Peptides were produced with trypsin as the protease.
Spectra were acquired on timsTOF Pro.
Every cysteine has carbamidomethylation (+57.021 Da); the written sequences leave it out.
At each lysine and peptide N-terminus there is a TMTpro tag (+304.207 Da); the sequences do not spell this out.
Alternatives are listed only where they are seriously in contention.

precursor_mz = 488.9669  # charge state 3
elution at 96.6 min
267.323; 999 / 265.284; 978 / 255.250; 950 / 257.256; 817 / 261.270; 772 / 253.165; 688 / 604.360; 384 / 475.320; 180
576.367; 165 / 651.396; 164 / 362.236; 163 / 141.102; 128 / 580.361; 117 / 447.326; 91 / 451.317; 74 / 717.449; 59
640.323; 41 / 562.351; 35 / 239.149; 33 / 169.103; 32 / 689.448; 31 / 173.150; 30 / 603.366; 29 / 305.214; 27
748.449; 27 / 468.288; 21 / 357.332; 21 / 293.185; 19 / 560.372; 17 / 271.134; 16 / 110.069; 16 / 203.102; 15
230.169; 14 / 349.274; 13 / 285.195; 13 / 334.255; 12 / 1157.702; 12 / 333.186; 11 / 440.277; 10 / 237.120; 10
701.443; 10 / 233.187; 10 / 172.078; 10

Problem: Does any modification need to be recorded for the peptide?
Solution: No, there is none to report.

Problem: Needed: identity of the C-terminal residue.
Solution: K, lysine.

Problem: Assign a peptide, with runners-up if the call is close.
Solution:
- GIEIPAEK - 99%

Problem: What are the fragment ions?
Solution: 305.214 (tag ion), 362.236 (b(1)), 447.326 (a(2)), 451.317 (y(1)), 475.320 (b(2)), 562.351 (y(2)-H2O), 576.367 (a(3)), 580.361 (y(2)), 604.360 (b(3)), 651.396 (y(3)), 689.448 (a(4)), 717.449 (b(4)), 748.449 (y(4))